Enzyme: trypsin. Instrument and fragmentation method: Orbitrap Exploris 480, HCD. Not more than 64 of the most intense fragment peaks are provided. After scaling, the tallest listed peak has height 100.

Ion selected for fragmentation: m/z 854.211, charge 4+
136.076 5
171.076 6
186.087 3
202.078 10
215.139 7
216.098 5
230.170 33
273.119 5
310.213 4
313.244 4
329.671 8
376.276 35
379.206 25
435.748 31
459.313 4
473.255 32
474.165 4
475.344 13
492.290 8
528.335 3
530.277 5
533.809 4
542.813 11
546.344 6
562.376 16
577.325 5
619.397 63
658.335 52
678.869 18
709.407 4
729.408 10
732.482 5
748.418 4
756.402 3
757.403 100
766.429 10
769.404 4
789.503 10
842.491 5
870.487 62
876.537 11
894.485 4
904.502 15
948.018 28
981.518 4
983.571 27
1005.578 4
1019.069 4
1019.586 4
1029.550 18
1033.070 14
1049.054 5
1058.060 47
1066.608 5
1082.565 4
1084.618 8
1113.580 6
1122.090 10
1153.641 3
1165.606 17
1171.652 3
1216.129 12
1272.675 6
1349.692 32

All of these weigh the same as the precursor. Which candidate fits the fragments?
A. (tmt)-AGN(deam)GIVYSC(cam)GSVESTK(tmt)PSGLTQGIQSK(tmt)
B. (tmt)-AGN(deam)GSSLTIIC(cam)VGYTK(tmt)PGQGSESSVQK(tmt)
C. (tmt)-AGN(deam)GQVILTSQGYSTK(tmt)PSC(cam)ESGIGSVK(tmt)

Best fit: C
Matched b and y fragment ions: 3 for A, 4 for B and 26 for C.

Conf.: 0.95
Peak identities: 136.076 is immonium Y, 186.087 is internal-GQ, 215.139 is internal-LT, 216.098 is internal-SQ, 230.170 is intact tag, 273.119 is internal-SQG, 376.276 is y1, 459.313 is internal-TK(tmt), 473.255 is b3, 474.165 is internal-PSC(cam)E, 475.344 is y2, 528.335 is internal-STK(tmt)-H2O, 530.277 is b4, 546.344 is internal-STK(tmt), 562.376 is y3, 619.397 is y4, 658.335 is b5, 709.407 is internal-YSTK(tmt), 729.408 is a6, 732.482 is y5, 757.403 is b6, 789.503 is y6, 842.491 is a7, 870.487 is b7, 876.537 is y7, 904.502 is y13 2+, 948.018 is y14 2+, 983.571 is b8, 1005.578 is y8, 1029.550 is y15 2+, 1033.070 is b16 2+, 1049.054 is y16-H2O 2+, 1058.060 is y16 2+, 1066.608 is b9-H2O, 1084.618 is b9, 1113.580 is y17-NH3 2+, 1122.090 is y17 2+, 1153.641 is b10-H2O, 1165.606 is y9, 1171.652 is b10, 1216.129 is y19 2+, 1272.675 is y20 2+, 1349.692 is y11